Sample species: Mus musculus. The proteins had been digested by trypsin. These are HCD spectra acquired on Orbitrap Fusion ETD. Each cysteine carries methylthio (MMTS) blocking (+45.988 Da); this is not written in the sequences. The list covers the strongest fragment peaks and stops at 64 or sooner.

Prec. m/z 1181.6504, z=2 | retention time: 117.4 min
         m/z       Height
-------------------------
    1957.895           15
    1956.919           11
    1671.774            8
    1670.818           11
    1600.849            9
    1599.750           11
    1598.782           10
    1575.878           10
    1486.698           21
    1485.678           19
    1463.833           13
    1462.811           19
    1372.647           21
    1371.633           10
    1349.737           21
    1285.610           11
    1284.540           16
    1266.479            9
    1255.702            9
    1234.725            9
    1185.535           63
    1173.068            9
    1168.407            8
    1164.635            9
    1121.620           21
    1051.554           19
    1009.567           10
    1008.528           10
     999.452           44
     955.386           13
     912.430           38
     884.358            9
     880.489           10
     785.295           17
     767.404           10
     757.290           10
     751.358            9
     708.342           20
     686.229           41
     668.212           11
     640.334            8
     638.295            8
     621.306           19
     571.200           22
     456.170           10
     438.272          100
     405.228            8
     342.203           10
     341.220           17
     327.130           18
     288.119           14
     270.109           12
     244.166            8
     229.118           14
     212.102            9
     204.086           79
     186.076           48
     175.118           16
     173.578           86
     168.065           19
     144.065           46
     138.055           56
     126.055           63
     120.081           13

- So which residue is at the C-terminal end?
  Lysine, K.

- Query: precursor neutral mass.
  Mass (neutral) 2361.286 Da, computed as (m/z − 1.00728) × 2.

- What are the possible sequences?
  FLGPDGSLLLDLLQLAEEPPPK
Chance of being right: 99%

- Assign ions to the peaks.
  438.272 = y4+ | 1349.737 = y12+ | 1121.620 = y10+ | 1462.811 = y13+ | 1051.554 = y20++ | 341.220 = y3+ | 120.081 = imm(F) | 767.404 = y7+ | 1008.528 = y9+ | 880.489 = y8+ | 1575.878 = y14+ | 1234.725 = y11+ | 244.166 = y2+

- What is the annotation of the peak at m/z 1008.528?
  What appears at m/z 1008.528 is y9+, namely the last 9 residues (QLAEEPPPK), charge 1+.